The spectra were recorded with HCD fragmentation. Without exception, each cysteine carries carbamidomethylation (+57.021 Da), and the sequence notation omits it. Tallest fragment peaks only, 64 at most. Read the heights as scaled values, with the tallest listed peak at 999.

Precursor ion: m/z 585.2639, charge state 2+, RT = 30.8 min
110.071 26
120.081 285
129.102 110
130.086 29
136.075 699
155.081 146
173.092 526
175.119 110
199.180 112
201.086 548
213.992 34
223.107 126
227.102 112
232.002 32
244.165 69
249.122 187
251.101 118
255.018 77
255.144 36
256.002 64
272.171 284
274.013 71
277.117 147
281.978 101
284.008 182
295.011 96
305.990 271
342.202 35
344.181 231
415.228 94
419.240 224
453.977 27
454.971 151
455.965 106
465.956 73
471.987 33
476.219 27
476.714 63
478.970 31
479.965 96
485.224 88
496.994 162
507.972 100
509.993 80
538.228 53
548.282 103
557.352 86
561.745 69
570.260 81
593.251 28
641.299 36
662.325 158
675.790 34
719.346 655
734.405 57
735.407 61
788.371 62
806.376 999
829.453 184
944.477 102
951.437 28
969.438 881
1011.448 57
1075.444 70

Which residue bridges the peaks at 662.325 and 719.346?
The step is 57.021; glycine (G) has residue mass 57.021 and matches it.

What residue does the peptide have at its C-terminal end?
R = arginine.

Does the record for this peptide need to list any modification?
No, none to report.

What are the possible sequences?
1) AEYSGNEFPR - 99%

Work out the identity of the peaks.
806.376 is y7, 969.438 is y8, 136.075 is imm Y, 719.346 is y6, 201.086 is b2, 173.092 is a2, 120.081 is imm F, 272.171 is y2, 419.240 is y3, 249.122 is internal EF-28, 662.325 is y5, 277.117 is internal EF, 223.107 is internal YS-28, 251.101 is internal YS, 175.119 is y1, 548.282 is y4, 485.224 is y8^2, 476.714 is y8-17^2, 788.371 is y7-18, 255.144 is y2-17, 951.437 is y8-18, 476.219 is y8-18^2